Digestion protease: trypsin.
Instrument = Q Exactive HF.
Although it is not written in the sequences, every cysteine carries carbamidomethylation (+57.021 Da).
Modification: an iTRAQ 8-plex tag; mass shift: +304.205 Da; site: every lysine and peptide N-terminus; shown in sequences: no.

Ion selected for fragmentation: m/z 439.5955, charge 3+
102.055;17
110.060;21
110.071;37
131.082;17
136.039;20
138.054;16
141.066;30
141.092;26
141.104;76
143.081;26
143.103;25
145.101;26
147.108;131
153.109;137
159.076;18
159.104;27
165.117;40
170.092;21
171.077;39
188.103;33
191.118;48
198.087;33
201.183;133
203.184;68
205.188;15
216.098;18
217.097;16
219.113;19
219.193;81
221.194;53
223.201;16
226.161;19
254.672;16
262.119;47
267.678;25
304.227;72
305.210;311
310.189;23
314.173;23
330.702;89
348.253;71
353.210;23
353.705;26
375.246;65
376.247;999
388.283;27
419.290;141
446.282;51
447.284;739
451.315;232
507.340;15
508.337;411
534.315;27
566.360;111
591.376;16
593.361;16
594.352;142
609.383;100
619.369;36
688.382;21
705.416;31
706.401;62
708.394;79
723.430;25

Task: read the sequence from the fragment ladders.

The precursor at m/z 439.5955 with charge 3+ has a neutral mass of 1315.765 Da.

y series (read from the C-terminus; start 19.018, water plus a proton):
y1 451.315: +432.297 = K(+304.21)
y2 508.337: +57.022 = G
y3 609.383: +101.046 = T
y4 723.430: +114.047 = N
Step from the last y ion to MH+: 593.34 = a stretch of undetermined residues

Reading from the N-terminal end, the b series starts at a proton (1.007):
b1 376.247: +375.240 = A with the terminal +304.21
b2 447.284: +71.037 = A
b3 594.352: +147.068 = F
b4 708.394: +114.042 = N
Mass difference, last b ion to MH+ minus H2O: 590.37 = a stretch of undetermined residues

Assigned peptide AAFNTGK, theoretical mass 1315.771 Da.

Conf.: very high
Identified fragments: 376.247 is b1; 447.284 is b2; 508.337 is y2; 305.210 is tag ion; 451.315 is y1; 594.352 is b3; 419.290 is a2; 566.360 is a3; 609.383 is y3; 708.394 is b4; 348.253 is a1; 706.401 is y4-NH3; 191.118 is internal AF-CO; 262.119 is internal FN; 188.103 is internal NT-CO; 198.087 is internal NT-H2O; 705.416 is y4-H2O; 141.066 is internal TG-H2O; 353.705 is y4-NH3²⁺; 723.430 is y4; 353.210 is y4-H2O²⁺; 226.161 is y1²⁺; 219.113 is internal AF; 159.076 is internal TG; 216.098 is internal NT; 131.082 is internal TG-CO; 591.376 is y3-H2O; 254.672 is y2²⁺